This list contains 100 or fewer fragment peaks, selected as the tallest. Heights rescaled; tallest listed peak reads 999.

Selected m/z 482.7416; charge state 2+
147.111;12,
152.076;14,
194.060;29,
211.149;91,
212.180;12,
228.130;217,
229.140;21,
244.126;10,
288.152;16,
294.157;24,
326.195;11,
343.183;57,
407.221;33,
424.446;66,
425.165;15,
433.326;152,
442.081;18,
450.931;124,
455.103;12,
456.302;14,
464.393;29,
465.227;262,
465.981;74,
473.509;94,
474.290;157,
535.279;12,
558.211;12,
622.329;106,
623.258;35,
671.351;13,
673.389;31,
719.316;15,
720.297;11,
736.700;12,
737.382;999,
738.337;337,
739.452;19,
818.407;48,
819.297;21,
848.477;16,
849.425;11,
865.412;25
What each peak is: y1 +K 147.111, y2 +M(ox) 294.157, y3 +L 407.221, y4 +Q 535.279, y5 +S 622.329, y7 +QD 865.412, b2 +VQ 228.130, b6 671.351, y6-H2O 719.316, y6-NH3 720.297
Likeliest peptide: VQDSQLM(ox)K (prob. 90%)
PTMs: oxidation on M7 | Elemental formula: C39H69N11O15S | Calculated monoisotopic mass: 963.4695 Da | Precursor error: -0.9 ppm | Backbone bonds with an ion: 7 of 7 | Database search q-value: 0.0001 | Organism: Escherichia coli

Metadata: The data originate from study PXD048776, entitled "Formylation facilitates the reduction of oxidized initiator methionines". Species of origin: Escherichia coli. The digest was prepared with trypsin. How were the ions fragmented? By CID.